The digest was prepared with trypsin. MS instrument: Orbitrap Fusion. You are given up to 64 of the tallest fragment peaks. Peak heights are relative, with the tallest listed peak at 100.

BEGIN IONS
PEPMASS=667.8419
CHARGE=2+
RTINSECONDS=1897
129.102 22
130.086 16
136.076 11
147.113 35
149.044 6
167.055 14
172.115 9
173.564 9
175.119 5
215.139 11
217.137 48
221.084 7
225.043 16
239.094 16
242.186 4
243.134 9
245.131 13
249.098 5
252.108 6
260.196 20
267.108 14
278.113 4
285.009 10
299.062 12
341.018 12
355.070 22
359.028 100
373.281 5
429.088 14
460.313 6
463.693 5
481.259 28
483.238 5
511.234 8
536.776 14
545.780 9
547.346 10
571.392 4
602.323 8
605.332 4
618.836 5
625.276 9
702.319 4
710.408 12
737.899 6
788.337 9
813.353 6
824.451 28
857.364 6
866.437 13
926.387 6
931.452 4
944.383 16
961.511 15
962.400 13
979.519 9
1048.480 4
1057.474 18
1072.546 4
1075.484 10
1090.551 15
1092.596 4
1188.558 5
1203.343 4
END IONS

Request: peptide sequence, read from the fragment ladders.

Charge 2+ and m/z 667.8419 put the neutral mass of the precursor at 1333.669 Da.

We read the y series from the C-terminus, starting from water plus a proton (19.018):
y1 147.113: +128.095 = K
y2 260.196: +113.083 = L/I
y3 373.281: +113.085 = L/I
y4 460.313: +87.032 = S
y5 547.346: +87.033 = S
y6 710.408: +163.062 = Y
y7 824.451: +114.043 = N
y8 961.511: +137.060 = H
y9 1090.551: +129.040 = E
Between the last y ion and the whole peptide (MH+): 244.13 = tentatively F + P, or L/I + M, order unknown

The b-ion series, read from the N-terminus, with a start of 1.007 (one proton):
b2 245.131: +244.124 = tentatively F + P, or L/I + M, order unknown
b4 511.234: +266.103 = tentatively E + H, order unknown
b5 625.276: +114.042 = N
b6 788.337: +163.061 = Y
b8 962.400: +174.063 = maybe S + S
b9 1075.484: +113.084 = L/I
Beyond the last b ion, up to the whole peptide (MH+, less water): 241.18 = tentatively K + L/I, order unknown

Reading, N- to C-terminus: [gap 244.124]EHNYSSLLK (unresolved stretches are given as masses). I and L are not distinguished.

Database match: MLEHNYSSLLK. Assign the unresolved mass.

- ML: calculated 244.125, observed 244.124
The whole peptide comes to 1333.670 Da, against 1333.669 measured.

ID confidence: secure, 99%
Peak annotations: 147.113 is y1, 260.196 is y2, 373.281 is y3, 460.313 is y4, 547.346 is y5, 710.408 is y6, 824.451 is y7, 961.511 is y8, 481.259 is y8^2, 1090.551 is y9, 545.780 is y9^2, 602.323 is y10^2, 245.131 is b2, 511.234 is b4, 625.276 is b5, 788.337 is b6, 962.400 is b8, 1075.484 is b9, 129.102 is y1-H2O, 130.086 is y1-NH3, 242.186 is y2-H2O, 1072.546 is y9-H2O, 536.776 is y9-H2O^2, 857.364 is b7-H2O, 1057.474 is b9-H2O, 217.137 is a2, 483.238 is a4, 215.139 is int. LE-CO, 243.134 is int. LE, 249.098 is int. EH-H2O, 252.108 is int. HN, 267.108 is int. EH, 278.113 is int. NY, 136.076 is immonium Y